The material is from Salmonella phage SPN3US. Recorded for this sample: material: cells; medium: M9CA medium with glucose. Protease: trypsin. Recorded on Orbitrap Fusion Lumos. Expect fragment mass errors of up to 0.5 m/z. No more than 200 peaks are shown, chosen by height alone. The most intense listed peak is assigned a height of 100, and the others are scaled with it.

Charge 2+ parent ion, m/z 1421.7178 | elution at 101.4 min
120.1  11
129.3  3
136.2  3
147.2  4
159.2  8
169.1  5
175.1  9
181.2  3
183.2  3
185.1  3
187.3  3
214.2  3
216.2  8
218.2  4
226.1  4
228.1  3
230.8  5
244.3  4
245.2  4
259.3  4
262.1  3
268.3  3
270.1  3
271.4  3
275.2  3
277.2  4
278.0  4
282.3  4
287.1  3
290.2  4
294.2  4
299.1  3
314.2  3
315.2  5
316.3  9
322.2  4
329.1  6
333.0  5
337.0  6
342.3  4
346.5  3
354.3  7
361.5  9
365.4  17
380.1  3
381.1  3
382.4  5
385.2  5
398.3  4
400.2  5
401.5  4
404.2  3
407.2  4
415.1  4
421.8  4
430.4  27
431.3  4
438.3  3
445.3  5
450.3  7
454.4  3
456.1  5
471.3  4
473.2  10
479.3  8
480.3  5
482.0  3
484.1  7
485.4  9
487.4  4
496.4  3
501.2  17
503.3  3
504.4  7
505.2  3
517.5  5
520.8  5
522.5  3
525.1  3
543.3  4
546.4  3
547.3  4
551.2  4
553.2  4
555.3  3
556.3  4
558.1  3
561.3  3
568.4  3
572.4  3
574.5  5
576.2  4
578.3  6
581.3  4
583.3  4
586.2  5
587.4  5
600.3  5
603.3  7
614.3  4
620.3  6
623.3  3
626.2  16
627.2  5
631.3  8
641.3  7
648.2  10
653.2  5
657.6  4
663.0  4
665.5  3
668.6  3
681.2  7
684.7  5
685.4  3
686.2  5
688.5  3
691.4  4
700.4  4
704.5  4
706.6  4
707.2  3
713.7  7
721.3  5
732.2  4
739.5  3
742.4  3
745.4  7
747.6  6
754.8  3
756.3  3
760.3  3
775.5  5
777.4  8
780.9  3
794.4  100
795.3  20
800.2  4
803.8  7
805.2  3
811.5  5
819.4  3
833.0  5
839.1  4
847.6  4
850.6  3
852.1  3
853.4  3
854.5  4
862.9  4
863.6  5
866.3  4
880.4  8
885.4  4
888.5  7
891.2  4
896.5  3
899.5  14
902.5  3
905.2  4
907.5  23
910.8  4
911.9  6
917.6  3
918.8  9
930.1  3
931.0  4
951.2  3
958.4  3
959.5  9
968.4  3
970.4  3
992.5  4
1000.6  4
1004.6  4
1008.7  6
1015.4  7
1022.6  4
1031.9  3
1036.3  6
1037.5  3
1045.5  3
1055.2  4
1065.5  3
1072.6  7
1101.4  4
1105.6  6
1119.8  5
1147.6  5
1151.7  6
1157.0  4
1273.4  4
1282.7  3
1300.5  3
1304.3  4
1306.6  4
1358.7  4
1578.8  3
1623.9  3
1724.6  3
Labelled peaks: 147.2 is y1 | 294.2 is y2 | 365.4 is y3 | 479.3 is y4 | 626.2 is y5 | 794.4 is y7 | 907.5 is y8 | 1119.8 is y10 | 1282.7 is y11 | 216.2 is b2 | 473.2 is b5 | 899.5 is b9 | 777.4 is y7-NH3 | 299.1 is b3-H2O | 959.5 is b18-H2O(2+) | 445.3 is a5 | 120.1 is immonium F | 627.2 is y5 iso1 | 795.3 is y7 iso1
ID: NTTGVGVNRPGC(cam)FAEYLVIPAFNAFK
Match confidence: strong, 90%
Modifications: carbamidomethylation on C12
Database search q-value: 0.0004
Precursor neutral mass: 2841.421 Da
Order not shown by the fragments: N1-T2, T3-V5, G6-R9, P10-E15, L17-V18, P20-A21